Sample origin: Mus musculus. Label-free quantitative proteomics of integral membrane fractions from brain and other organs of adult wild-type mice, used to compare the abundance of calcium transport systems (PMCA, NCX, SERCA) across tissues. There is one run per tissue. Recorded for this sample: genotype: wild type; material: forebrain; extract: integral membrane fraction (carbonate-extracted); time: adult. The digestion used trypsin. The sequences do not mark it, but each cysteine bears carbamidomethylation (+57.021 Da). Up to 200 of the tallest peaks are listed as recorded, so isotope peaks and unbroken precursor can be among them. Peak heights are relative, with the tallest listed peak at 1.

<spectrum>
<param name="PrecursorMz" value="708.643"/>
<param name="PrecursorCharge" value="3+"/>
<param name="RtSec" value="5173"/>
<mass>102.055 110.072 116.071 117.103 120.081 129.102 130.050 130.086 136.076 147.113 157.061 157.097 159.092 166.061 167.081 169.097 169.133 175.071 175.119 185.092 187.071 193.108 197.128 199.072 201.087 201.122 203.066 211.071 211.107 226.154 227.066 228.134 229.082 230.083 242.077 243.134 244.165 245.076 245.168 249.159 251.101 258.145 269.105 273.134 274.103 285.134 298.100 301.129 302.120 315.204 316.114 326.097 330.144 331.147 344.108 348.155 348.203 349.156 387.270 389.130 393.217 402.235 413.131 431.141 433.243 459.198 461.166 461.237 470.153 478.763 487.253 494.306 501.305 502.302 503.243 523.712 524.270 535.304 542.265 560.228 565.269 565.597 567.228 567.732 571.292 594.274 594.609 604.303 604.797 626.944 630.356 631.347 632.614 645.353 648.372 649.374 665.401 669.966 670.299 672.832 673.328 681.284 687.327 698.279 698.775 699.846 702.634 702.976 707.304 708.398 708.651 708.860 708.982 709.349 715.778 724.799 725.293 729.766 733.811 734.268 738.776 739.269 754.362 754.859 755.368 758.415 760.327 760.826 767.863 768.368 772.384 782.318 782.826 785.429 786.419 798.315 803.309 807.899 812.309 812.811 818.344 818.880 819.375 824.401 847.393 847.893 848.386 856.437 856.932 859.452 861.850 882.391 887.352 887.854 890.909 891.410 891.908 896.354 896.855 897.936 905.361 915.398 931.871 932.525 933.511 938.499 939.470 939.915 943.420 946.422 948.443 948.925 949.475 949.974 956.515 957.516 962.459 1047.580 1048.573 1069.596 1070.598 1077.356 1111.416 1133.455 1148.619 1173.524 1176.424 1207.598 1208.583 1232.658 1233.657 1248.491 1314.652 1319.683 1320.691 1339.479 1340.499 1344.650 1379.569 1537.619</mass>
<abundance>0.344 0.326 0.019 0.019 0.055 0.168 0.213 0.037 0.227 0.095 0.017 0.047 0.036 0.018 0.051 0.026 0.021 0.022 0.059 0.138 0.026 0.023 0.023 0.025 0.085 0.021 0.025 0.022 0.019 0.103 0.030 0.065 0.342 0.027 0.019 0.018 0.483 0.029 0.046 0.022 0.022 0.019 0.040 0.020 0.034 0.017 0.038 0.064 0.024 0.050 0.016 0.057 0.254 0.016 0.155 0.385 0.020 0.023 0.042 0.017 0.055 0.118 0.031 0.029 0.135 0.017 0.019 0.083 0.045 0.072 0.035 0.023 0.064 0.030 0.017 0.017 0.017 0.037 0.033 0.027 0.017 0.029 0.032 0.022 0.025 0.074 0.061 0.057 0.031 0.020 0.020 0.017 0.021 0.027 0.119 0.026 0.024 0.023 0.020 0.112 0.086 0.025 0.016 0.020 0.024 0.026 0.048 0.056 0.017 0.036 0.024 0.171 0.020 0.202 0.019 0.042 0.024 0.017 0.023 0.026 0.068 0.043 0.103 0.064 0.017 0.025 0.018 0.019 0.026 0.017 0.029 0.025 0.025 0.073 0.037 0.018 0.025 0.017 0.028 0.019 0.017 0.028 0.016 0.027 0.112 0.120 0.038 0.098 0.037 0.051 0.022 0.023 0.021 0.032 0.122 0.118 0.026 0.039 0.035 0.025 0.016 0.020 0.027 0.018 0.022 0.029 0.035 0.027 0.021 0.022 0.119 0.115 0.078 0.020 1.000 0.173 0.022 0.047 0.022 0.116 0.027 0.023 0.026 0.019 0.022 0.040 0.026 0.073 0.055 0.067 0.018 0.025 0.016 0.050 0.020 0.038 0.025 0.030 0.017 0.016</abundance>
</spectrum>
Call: [Formyl]-AEDSGEYHCVYHFVSAPK (high, 85%); alternatively anything else (very low, 15%)
Mods: formylation on the N-terminus
Backbone bonds with an ion: 16 of 17
Source protein: Neuroplastin (Nptn, P97300)
Location: 209-226
Species: Mus musculus
Precursor neutral mass: 2122.907 Da
Peak annotations:
m/z 147.113: y(1)
m/z 244.165: y(2)
m/z 315.204: y(3)
m/z 402.235: y(4)
m/z 501.305: y(5)
m/z 648.372: y(6)
m/z 785.429: y(7)
m/z 393.217: y(7)++
m/z 1207.598: y(10)
m/z 604.303: y(10)++
m/z 1344.650: y(11)
m/z 672.832: y(11)++
m/z 754.362: y(12)++
m/z 818.880: y(13)++
m/z 847.393: y(14)++
m/z 890.909: y(15)++
m/z 594.274: y(15)+++
m/z 632.614: y(16)+++
m/z 229.082: b(2)
m/z 344.108: b(3)
m/z 431.141: b(4)
m/z 1077.356: b(9)
m/z 1176.424: b(10)
m/z 1339.479: b(11)
m/z 738.776: b(12)++
m/z 812.309: b(13)++
m/z 861.850: b(14)++
m/z 905.361: b(15)++
m/z 129.102: y(1)-H2O
m/z 130.086: y(1)-NH3
m/z 226.154: y(2)-H2O
m/z 193.108: y(4)-NH3++
m/z 630.356: y(6)-H2O
m/z 631.347: y(6)-NH3
m/z 882.391: y(15)-NH3++
m/z 939.915: y(16)-NH3++
m/z 211.071: b(2)-H2O
m/z 326.097: b(3)-H2O
m/z 413.131: b(4)-H2O
m/z 470.153: b(5)-H2O
m/z 729.766: b(12)-H2O++
m/z 803.309: b(13)-H2O++
m/z 896.354: b(15)-H2O++
m/z 931.871: b(16)-H2O++
m/z 201.087: a(2)
m/z 316.114: a(3)
m/z 702.634: prec-H2O+++
m/z 169.097: internal AP
m/z 175.071: internal DS-CO
m/z 187.071: internal GE
m/z 203.066: internal DS
m/z 227.066: internal ED-H2O
m/z 245.076: internal ED
m/z 258.145: internal VSA
m/z 273.134: internal YH-CO
m/z 274.103: internal SGE
m/z 285.134: internal HF
m/z 301.129: internal YH
m/z 389.130: internal EDSG
m/z 560.228: internal YHCV
m/z 102.055: immonium E
m/z 110.072: immonium H
m/z 120.081: immonium F
m/z 136.076: immonium Y
m/z 230.083: b(2) 13C
m/z 245.168: y(2) 13C
m/z 594.609: y(15)+++ 13C
m/z 649.374: y(6) 13C
m/z 673.328: y(11)++ 13C
m/z 754.859: y(12)++ 13C
m/z 755.368: y(12)++ 13C2
m/z 812.811: b(13)++ 13C
m/z 819.375: y(13)++ 13C
m/z 847.893: y(14)++ 13C
m/z 891.410: y(15)++ 13C
m/z 891.908: y(15)++ 13C2
m/z 896.855: b(15)-H2O++ 13C